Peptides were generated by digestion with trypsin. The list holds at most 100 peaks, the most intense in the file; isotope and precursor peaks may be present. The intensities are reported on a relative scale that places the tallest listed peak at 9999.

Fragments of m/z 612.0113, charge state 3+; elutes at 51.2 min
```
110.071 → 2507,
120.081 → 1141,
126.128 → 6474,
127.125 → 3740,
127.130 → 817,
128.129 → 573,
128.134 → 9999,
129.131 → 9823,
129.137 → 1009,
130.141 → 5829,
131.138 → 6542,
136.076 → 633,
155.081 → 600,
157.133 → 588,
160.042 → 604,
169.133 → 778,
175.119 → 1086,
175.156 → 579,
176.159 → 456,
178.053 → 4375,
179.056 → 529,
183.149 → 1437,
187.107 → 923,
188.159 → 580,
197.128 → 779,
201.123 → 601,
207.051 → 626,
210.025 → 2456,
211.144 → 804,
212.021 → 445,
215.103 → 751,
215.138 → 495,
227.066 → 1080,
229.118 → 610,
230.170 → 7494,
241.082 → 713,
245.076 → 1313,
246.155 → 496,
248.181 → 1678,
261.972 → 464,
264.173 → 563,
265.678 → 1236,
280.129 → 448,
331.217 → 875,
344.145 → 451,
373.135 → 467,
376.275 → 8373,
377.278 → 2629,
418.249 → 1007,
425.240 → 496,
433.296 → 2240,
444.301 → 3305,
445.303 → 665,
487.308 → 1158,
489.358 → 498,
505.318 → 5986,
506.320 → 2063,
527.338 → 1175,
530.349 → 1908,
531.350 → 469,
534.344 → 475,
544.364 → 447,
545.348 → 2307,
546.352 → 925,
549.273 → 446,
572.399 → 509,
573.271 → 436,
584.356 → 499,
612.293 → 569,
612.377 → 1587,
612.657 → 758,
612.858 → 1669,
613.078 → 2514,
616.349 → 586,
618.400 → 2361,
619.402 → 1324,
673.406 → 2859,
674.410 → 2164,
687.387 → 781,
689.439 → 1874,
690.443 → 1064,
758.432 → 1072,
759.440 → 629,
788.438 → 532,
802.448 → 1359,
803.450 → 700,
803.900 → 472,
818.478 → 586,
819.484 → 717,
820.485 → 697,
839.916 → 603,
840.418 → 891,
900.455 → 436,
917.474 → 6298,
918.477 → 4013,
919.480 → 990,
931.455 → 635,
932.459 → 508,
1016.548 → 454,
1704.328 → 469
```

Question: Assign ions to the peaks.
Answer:
126.128,reporter ion
127.125,reporter ion
127.130,reporter ion
128.129,reporter ion
128.134,reporter ion
129.131,reporter ion
129.137,reporter ion
130.141,reporter ion
131.138,reporter ion
230.170,intact tag
331.217,b1
344.145,internal EDV
373.135,internal QED
376.275,y1
377.278,y1 13C
444.301,b2
445.303,b2 13C
487.308,y2-H2O
505.318,y2
506.320,y2 13C
527.338,b3-H2O
545.348,b3
546.352,b3 13C
618.400,y3
619.402,y3 13C
673.406,b4
674.410,b4 13C
689.439,y4
690.443,y4 13C
802.448,b5
803.450,b5 13C
818.478,y5
900.455,b6-NH3
917.474,b6
918.477,b6 13C
919.480,b6 13C2
1016.548,b7

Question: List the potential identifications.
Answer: (+229.16)-TLTQEDVEALEK(+229.16), probability 0.99

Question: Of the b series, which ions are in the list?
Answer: b1, b2, b3, b4, b5, b6 and b7.

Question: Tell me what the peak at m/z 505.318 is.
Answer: m/z 505.318 = y2; the last 2 residues (EK), charge 1+.

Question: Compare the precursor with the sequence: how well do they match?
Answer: The calculated m/z comes out at 612.0118, for an error of -0.9 ppm.